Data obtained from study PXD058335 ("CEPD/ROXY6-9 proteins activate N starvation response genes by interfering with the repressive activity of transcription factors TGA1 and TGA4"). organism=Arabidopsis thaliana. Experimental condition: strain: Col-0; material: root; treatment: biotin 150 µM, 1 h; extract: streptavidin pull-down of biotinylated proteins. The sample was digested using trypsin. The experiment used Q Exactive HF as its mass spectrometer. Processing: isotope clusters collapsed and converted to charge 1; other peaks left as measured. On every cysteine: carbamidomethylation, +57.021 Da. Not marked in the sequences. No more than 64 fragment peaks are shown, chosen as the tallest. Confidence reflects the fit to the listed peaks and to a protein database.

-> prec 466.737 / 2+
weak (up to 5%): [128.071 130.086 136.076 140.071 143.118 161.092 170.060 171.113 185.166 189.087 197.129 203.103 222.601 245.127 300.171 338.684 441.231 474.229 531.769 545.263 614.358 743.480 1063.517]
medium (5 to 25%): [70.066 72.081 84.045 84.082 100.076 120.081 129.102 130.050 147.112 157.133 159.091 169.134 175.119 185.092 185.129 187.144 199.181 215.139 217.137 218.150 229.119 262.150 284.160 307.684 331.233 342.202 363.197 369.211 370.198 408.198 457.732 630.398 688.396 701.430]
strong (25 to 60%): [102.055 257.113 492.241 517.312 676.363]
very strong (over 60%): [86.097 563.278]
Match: [+27.9949]-VELAETSR (confidence 90%)
Elemental formula: C38H65N11O16
Calculated mass: 931.4611 Da
Share of listed intensity explained: 65%
Bond coverage: 7 of 7
Residues whose order the peaks leave open: none
Marked peaks:
mz,ion
175.119,y1
262.150,y2
363.197,y3
492.241,y4
563.278,y5
676.363,y6
338.684,y6 2+
128.071,b1
257.113,b2
370.198,b3
441.231,b4
245.127,y2-NH3
474.229,y4-H2O
545.263,y5-H2O
100.076,a1
229.119,a2
342.202,a3
457.732,prec-H2O 2+
157.133,int. LA-CO
161.092,int. TS-CO
185.129,int. LA
189.087,int. TS
72.081,V immonium
84.045,E-H2O immonium
86.097,L/I immonium
102.055,E immonium